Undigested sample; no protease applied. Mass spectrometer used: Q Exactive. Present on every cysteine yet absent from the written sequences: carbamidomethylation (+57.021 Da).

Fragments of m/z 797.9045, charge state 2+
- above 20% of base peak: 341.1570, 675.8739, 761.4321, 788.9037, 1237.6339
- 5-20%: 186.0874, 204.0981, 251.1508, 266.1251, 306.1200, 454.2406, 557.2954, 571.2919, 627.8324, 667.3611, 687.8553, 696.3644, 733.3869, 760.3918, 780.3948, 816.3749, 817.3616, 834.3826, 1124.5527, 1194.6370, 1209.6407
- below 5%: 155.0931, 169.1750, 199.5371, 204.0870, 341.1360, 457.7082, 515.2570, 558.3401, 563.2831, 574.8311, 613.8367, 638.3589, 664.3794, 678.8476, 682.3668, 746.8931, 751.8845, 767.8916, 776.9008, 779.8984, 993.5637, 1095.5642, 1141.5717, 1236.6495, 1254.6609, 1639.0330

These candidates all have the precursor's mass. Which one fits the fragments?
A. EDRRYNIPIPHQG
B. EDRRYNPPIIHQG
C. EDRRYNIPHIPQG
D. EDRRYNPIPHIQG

B
Number of matched b and y ions: 11 for A, 15 for B, 8 for C and 12 for D.

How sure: 0.90
Peak labels:
* 186.0874 = y2-H2O
* 204.0981 = y2
* 251.1508 = int IH
* 266.1251 = int HQ
* 341.1570 = y3
* 454.2406 = y4
* 457.7082 = b7-NH3²⁺
* 558.3401 = int PPIIH
* 571.2919 = b9²⁺
* 627.8324 = b10²⁺
* 664.3794 = y6
* 667.3611 = y11-NH3²⁺
* 675.8739 = y11²⁺
* 687.8553 = b11-NH3²⁺
* 696.3644 = b11²⁺
* 733.3869 = y12²⁺
* 751.8845 = b12-NH3²⁺
* 760.3918 = b12²⁺
* 761.4321 = y7
* 788.9037 = precursor-H2O²⁺
* 816.3749 = b6-H2O
* 817.3616 = b6-NH3
* 834.3826 = b6
* 1124.5527 = b9-NH3
* 1141.5717 = b9
* 1194.6370 = y10
* 1236.6495 = b10-H2O
* 1237.6339 = b10-NH3
* 1254.6609 = b10